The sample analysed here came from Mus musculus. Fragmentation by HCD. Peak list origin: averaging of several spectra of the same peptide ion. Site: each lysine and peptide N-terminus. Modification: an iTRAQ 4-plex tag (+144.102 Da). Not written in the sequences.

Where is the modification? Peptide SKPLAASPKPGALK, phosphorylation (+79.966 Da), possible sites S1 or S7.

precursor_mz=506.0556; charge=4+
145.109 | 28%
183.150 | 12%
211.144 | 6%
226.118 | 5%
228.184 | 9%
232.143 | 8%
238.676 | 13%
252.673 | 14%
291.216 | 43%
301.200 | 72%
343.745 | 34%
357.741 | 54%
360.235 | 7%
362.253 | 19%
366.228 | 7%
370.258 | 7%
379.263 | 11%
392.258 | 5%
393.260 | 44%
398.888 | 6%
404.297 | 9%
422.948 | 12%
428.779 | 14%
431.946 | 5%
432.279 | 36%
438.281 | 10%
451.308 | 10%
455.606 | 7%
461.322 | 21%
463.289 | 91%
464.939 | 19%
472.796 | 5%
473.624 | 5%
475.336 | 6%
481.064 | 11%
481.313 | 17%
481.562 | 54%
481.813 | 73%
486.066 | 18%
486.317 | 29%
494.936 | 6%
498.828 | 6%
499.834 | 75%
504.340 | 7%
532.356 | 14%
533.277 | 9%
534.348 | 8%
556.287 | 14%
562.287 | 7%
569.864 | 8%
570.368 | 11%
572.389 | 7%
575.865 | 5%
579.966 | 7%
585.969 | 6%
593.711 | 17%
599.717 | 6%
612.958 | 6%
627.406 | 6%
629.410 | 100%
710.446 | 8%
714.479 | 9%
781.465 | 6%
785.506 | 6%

Localized to S7: SKPLAAS(+79.97)PKPGALK. Take b2(2+) at 252.673, b4(2+) at 357.741 and b5(2+) at 393.260: this evidence fits S7 and not S1.

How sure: 99%
Marked peaks:
* 291.216 = y1
* 404.297 = y2
* 475.336 = y3
* 532.356 = y4
* 629.410 = y5
* 451.308 = y6(2+)
* 499.834 = y7(2+)
* 232.143 = b1
* 504.340 = b2
* 252.673 = b2(2+)
* 301.200 = b3(2+)
* 714.479 = b4
* 357.741 = b4(2+)
* 785.506 = b5
* 393.260 = b5(2+)
* 428.779 = b6(2+)
* 464.939 = b9(3+)
* 534.348 = y8-H3PO4(2+)
* 569.864 = y9-H3PO4(2+)
* 710.446 = y12-H3PO4(2+)
* 463.289 = b7-H3PO4(2+)
* 481.562 = p-H3PO4(4+)
* 183.150 = int(PL-CO)
* 211.144 = int(PL)
* 226.118 = int(PGA)
* 370.258 = int(KP)
* 145.109 = cleaved tag
* 481.813 = p-H3PO4(4+) M+1
* 570.368 = y9-H3PO4(2+) M+1